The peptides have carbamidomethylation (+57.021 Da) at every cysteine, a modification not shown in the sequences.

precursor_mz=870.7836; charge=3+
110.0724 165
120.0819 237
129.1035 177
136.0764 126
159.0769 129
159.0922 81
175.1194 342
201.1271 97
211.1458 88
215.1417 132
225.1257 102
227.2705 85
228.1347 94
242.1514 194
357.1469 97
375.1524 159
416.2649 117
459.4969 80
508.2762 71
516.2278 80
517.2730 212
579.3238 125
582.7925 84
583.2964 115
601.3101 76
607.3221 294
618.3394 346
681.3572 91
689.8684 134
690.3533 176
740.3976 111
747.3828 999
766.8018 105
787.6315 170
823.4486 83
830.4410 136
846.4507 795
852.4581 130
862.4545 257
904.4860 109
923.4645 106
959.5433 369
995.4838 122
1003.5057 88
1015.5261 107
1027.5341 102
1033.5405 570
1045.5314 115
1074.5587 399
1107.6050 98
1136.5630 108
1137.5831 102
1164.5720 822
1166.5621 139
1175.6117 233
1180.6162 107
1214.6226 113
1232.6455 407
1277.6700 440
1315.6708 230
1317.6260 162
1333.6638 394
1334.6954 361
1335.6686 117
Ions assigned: 110.0724: H immonium; 159.0769: int(TG); 159.0922: W immonium; 175.1194: y_1; 215.1417: int(IT); 225.1257: b_2-NH3; 228.1347: int(QV); 242.1514: b_2; 375.1524: int(TGTD); 416.2649: y_3; 508.2762: b_9-H2O++; 517.2730: b_9++; 579.3238: a_5; 582.7925: b_10++; 583.2964: b_10++ M+1; 601.3101: y_4-NH3; 607.3221: b_5; 618.3394: y_4; 681.3572: b_12-NH3++; 689.8684: b_12++; 747.3828: y_5; 846.4507: y_6; 904.4860: b_8; 923.4645: b_17-H2O++; 959.5433: y_7; 1015.5261: b_9-H2O; 1033.5405: b_9; 1074.5587: y_8; 1164.5720: b_10; 1175.6117: y_9; 1214.6226: y_10-H2O; 1232.6455: y_10; 1277.6700: b_11; 1315.6708: y_11-H2O; 1333.6638: y_11
Sequence: LQVEHPVTEMITGTDLVEW(ox)QLR [good]
PTMs: oxidation on W19; Elemental formula: C115H184N30O37S; Theoretical neutral mass: 2609.3159 Da; Error: +5.0 ppm; Matched intensity: 70%; Bond coverage: 15 of 21; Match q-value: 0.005; Measured neutral mass: 2609.329 Da; Residues whose order the peaks leave open: L1-Q2, V3-H5, P6-T8, Q20-L21

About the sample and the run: organism=Homo sapiens. Sample details: material: RNA pull-down eluate; treatment: bait: biotinylated sense HILPS RNA. The proteins underwent trypsin digestion. The instrument was Q Exactive, and the fragmentation method was HCD.